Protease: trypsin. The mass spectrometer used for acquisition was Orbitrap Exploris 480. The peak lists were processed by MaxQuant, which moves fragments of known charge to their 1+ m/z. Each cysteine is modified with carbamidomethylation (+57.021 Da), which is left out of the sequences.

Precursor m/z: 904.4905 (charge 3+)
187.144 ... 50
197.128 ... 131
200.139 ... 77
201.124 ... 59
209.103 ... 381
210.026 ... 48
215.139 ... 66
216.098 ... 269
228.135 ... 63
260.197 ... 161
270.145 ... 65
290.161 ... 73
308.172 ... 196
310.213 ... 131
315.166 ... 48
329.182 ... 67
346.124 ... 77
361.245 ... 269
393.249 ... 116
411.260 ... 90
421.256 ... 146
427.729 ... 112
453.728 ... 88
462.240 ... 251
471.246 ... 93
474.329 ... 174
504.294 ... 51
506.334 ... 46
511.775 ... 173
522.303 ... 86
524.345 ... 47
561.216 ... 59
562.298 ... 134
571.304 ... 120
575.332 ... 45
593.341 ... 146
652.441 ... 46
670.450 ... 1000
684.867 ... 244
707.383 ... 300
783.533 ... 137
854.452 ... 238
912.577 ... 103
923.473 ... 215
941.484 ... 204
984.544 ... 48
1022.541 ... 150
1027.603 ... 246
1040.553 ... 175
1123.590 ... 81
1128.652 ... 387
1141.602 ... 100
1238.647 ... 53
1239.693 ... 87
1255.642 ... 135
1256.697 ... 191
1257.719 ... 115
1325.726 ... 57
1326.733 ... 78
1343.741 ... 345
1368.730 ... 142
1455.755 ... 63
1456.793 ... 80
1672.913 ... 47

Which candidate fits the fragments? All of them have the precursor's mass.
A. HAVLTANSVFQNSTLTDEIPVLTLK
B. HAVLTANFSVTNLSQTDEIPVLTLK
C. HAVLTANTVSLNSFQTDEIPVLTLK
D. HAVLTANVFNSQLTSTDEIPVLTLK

B
Matched b and y ions by option: 15 for A, 26 for B, 16 for C and 14 for D.

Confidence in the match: 0.99
Peak assignments:
187.144: int(LT-CO)
197.128: int(PV)
200.139: int(NL-CO)
201.124: int(VT)
209.103: b2
215.139: int(LT)
216.098: int(TN)
228.135: int(NL)
260.197: y2
290.161: b3-H2O
308.172: b3
310.213: int(IPV)
315.166: int(VTN)
329.182: int(TNL)
346.124: int(TDE)
361.245: y3
411.260: int(PVLT)
421.256: b4
427.729: b8++
462.240: b9-H2O++
471.246: b9++
474.329: y4
504.294: b5-H2O
511.775: b10-H2O++
522.303: b5
524.345: int(PVLTL)
562.298: b11-H2O++
571.304: b11++
575.332: b6-H2O
593.341: b6
652.441: y6-H2O
670.450: y6
684.867: b13++
707.383: b7
783.533: y7
854.452: b8
912.577: y8
923.473: b9-H2O
941.484: b9
1022.541: b10-H2O
1027.603: y9
1040.553: b10
1123.590: b11-H2O
1128.652: y10
1141.602: b11
1239.693: y11-NH3
1255.642: b12
1325.726: y12-H2O
1326.733: y12-H2O isotope
1343.741: y12
1368.730: b13
1455.755: b14